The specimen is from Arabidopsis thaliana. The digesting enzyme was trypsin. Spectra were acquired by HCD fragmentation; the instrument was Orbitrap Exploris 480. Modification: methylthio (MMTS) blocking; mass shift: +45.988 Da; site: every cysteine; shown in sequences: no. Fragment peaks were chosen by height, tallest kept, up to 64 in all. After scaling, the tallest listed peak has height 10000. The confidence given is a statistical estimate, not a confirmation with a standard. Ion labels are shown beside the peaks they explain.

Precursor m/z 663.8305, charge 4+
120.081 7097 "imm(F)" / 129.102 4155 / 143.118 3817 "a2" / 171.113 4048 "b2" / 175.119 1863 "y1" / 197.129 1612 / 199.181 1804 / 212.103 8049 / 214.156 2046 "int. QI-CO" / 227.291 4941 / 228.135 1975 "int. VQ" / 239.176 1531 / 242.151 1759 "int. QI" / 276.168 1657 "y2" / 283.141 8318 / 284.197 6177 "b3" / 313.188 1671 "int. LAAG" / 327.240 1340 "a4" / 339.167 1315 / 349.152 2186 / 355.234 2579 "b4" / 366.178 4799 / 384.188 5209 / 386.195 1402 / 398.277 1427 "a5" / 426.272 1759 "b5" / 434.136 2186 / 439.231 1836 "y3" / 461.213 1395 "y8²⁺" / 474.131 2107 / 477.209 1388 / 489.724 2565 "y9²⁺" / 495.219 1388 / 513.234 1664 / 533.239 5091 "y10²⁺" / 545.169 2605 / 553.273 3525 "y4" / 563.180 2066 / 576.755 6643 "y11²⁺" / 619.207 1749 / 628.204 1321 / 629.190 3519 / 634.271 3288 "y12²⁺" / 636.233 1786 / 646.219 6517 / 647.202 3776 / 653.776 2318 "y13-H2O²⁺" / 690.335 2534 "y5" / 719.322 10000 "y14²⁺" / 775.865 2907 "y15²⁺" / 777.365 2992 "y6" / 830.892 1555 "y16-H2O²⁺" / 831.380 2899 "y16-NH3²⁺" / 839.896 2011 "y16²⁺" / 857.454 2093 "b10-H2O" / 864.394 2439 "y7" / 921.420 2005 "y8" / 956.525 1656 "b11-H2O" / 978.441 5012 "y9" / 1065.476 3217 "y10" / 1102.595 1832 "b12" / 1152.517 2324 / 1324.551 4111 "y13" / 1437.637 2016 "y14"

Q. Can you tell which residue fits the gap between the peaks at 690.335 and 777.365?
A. A gap of 87.030 fits serine (S), residue mass 87.032.

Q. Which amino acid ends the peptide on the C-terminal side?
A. Arginine (R)

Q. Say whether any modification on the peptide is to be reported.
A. No.

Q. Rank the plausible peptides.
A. GLLAAGTGSFVQILGDSSGGSSHNYTR - 99%

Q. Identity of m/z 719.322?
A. You are looking at y14²⁺ at m/z 719.322, which corresponds to the last 14 residues (LGDSSGGSSHNYTR), charge 2+.

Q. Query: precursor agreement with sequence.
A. Theory gives m/z 663.8308; the error is then -0.4 ppm.